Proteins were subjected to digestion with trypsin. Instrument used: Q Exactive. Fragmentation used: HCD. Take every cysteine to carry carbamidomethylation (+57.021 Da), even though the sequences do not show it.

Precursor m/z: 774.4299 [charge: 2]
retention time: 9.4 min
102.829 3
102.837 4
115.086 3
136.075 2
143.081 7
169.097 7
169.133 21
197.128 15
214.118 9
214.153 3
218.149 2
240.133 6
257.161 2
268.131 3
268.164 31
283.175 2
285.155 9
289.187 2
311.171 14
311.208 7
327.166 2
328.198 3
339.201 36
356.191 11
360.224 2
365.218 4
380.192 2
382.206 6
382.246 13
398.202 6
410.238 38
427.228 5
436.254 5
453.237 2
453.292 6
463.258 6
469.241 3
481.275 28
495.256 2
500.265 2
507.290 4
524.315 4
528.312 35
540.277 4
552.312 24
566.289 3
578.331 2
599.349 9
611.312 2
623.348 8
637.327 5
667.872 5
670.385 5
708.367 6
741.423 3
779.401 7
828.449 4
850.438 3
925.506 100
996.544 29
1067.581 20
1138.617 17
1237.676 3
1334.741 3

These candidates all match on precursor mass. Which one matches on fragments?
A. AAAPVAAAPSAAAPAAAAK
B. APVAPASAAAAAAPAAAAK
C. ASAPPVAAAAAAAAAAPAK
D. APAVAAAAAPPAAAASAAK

Result: A, AAAPVAAAPSAAAPAAAAK.

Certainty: 99%
What each peak is: y2 +AK at 218.149, y3 +A at 289.187, y4 +A at 360.224, y6 +PA at 528.312, y7 +A at 599.349, y8 +A at 670.385, y9 +A at 741.423, y10 +S at 828.449, y11 +P at 925.506, y11²⁺ at 463.258, y12 +A at 996.544, y13 +A at 1067.581, y14 +A at 1138.617, y15 +V at 1237.676, y16 +P at 1334.741, y16²⁺ at 667.872, b2 +AA at 143.081, b3 +A at 214.118, b4 +P at 311.171, b5 +V at 410.238, b6 +A at 481.275, b7 +A at 552.312, b8 +A at 623.348, a2 at 115.086, a4 at 283.175, a5 at 382.246, a7 at 524.315, int AP at 169.097, int PV-CO at 169.133, int PV at 197.128, int AAP at 240.133, int APV at 268.164, int AAAA at 285.155, int AAPS at 327.166, int AAPV at 339.201, int PAAAA at 382.206, int PSAAA at 398.202, int PSAAAP at 495.256, int PVAAAP at 507.290